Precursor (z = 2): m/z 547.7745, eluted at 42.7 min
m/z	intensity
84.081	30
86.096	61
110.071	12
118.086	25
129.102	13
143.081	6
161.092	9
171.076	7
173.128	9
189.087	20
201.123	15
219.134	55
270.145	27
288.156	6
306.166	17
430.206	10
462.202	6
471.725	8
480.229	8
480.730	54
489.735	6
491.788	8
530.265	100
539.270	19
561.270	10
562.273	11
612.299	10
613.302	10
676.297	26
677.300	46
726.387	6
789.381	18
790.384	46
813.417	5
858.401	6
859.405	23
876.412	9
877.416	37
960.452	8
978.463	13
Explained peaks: 118.09 y1 +V, 219.13 y2 +T, 306.17 y3 +S, 462.20 b4, 561.27 b5 +V, 676.30 b6 +D, 789.38 b7 +I, 876.41 b8 +S, 201.12 y2-H2O, 288.16 y3-H2O, 612.30 b6-CH4SO, 858.40 b8-H2O, 480.23 b9-H2O^2, 161.09 int. ST-CO, 171.08 int. ST-H2O, 189.09 int. ST, 84.08 imm(K-NH3), 86.10 imm(L/I)
Interpretation: KM[+15.9949]ADVDISTV [99%]
PTMs: oxidation on M2; Theoretical neutral mass: 1093.5325 Da; Explained intensity: 42%; Bond coverage: 6 of 9; Taxon: Homo sapiens

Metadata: Sample from Homo sapiens. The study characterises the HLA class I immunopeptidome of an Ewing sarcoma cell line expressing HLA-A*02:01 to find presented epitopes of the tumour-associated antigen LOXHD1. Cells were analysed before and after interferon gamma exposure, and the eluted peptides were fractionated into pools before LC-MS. Experimental condition: run type: fraction series; strain: SK-N-MC expressing HLA-A*02:01; material: cells; health: Ewing sarcoma; treatment: interferon gamma; dose: 100 IU/mL; time: 24 h; extract: HLA class I peptides (bb7.2 immunoprecipitation); fraction: 6. The spectra come from peptides that were not subjected to protease digestion. Acquired on Orbitrap Fusion with HCD.